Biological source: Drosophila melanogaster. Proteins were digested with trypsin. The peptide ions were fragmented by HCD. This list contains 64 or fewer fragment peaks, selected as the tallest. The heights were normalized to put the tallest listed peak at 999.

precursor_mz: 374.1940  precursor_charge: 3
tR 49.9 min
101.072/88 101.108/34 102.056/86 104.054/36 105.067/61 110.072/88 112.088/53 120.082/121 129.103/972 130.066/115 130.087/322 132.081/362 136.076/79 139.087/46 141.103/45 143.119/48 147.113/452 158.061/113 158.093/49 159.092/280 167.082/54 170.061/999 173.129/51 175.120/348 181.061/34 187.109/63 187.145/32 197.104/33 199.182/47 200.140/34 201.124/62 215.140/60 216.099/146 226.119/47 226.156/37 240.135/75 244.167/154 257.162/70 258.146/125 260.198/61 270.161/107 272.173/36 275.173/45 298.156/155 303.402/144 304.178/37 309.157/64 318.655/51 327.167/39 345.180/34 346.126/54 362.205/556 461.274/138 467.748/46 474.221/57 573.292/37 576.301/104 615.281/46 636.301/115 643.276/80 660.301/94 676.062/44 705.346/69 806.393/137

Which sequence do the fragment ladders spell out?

The precursor ion (m/z 374.1940, charge 3+) has a neutral mass of 1119.560 Da.

Series: y; read from: C-terminus; start: water plus a proton (19.018):
y1 147.113: +128.095 = K
y2 275.173: +128.060 = Q
y3 362.205: +87.032 = S
y4 461.274: +99.069 = V
y5 576.301: +115.027 = D
y6 705.346: +129.045 = E
y7 806.393: +101.047 = T
The whole peptide (MH+) lies 314.17 above the last y ion, matching a gap consistent with K + W

Sequence with mass gaps: {314.17}TEDVSQK.

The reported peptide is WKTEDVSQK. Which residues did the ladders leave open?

314.17: WK, 314.174 by calculation
The peptide's calculated mass is 1119.556 Da.

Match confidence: 0.99
Fragment annotation:
y1: 147.113
y2: 275.173
y3: 362.205
y4: 461.274
y5: 576.301
y6: 705.346
y7: 806.393
y8^2+: 467.748
b2^2+: 158.093
b5: 660.301
y1-H2O: 129.103
y1-NH3: 130.087
y2-H2O: 257.162
y2-NH3: 258.146
y3-NH3: 345.180
b2-NH3: 298.156
b5-NH3: 643.276
TED internal: 346.126
KTED internal: 474.221
immonium Q: 101.072
immonium K: 101.108
immonium E: 102.056
immonium W: 159.092